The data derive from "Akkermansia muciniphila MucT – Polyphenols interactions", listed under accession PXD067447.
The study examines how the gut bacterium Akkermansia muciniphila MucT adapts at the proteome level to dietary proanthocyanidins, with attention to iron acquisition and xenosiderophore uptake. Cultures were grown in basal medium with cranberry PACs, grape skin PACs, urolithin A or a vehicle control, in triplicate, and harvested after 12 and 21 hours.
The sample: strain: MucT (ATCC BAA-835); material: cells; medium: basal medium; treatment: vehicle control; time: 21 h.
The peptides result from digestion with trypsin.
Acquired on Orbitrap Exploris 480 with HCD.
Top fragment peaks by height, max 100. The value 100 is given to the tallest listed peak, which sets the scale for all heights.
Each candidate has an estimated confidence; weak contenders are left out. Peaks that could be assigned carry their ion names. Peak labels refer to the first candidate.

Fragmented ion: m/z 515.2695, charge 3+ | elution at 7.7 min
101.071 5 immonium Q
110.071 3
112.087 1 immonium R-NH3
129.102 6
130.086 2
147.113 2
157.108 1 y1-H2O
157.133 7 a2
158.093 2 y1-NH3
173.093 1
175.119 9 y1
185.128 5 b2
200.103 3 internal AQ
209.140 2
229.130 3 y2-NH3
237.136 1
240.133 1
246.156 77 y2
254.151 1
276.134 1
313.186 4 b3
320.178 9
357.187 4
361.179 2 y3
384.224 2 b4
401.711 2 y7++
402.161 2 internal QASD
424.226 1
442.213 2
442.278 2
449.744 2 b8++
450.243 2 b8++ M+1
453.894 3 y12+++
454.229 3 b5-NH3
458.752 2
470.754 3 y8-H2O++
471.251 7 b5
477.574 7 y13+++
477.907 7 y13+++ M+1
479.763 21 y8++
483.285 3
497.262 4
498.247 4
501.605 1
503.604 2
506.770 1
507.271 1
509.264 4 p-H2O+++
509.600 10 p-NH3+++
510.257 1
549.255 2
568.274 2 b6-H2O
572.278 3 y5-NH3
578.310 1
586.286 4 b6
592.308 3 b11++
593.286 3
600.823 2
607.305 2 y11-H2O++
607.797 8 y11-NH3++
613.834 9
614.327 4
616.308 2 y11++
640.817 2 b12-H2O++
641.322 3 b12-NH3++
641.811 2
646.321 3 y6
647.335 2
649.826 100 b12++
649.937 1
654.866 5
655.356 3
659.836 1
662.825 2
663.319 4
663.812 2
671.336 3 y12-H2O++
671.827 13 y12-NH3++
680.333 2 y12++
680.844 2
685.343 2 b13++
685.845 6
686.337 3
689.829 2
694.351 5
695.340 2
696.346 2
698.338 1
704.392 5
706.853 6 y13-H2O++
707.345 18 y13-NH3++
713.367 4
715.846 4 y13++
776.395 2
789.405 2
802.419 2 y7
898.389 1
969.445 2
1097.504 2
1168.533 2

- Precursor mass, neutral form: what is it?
  (m/z − 1.00728) × 3 = 1542.787 Da.

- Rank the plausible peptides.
  IAQASDRRGVEDAR
Assignment confidence: 0.99